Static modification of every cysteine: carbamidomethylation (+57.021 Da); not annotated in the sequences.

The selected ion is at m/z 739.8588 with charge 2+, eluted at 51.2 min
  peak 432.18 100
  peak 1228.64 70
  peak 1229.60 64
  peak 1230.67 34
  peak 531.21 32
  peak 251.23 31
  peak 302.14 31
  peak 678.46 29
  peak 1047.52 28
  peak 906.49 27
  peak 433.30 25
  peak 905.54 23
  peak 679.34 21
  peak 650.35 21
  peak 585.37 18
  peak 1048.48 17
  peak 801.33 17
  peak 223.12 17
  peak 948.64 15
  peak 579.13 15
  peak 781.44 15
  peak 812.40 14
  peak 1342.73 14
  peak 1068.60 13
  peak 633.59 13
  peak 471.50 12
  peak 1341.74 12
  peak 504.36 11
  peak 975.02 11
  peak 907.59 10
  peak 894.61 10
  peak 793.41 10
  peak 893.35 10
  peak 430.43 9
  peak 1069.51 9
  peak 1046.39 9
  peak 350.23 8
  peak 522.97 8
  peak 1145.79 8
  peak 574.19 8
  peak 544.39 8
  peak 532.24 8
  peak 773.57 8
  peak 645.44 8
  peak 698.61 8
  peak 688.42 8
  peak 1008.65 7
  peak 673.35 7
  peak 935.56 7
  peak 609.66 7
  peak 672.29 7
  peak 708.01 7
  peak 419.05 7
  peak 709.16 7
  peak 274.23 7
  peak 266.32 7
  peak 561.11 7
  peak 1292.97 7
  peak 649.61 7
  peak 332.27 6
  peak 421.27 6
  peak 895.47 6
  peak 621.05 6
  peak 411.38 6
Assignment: HICYNLFVPCR (90%)
Molecular formula: C66H99N19O16S2 | Calculated mass: 1477.6959 Da | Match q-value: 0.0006 | Neutral mass: 1477.703 Da | Residues whose order the peaks leave open: P9-R11
Fragment annotation: a2 = 223.12; b2 = 251.23; b3 = 411.38; y3 = 432.18; y3 isotope = 433.30; y4 = 531.21; y4 isotope = 532.24; b4 = 574.19; y5 = 678.46; b5 = 688.42; b6 = 801.33; y7 = 905.54; b7 = 948.64; b8 = 1047.52; b8 isotope = 1048.48; y8 = 1068.60; y8 isotope = 1069.51; y9 = 1228.64; y9 isotope = 1229.60; y10 = 1341.74

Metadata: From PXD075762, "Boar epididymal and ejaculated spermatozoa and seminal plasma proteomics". The biological material was derived from Sus scrofa domesticus. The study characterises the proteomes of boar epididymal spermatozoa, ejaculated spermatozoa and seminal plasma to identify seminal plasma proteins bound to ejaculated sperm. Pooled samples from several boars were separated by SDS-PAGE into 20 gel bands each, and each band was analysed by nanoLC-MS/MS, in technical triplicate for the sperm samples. Sample conditions: strain: Pietrain; material: epididymal spermatozoa; health: mature fertile; fraction: gel band 18; extract: SDS extraction, SDS-PAGE in-gel tryptic digest. Proteins were subjected to digestion with trypsin. How were the spectra acquired? On LTQ Orbitrap Velos, using CID. Expect fragment mass errors of up to 0.5 m/z.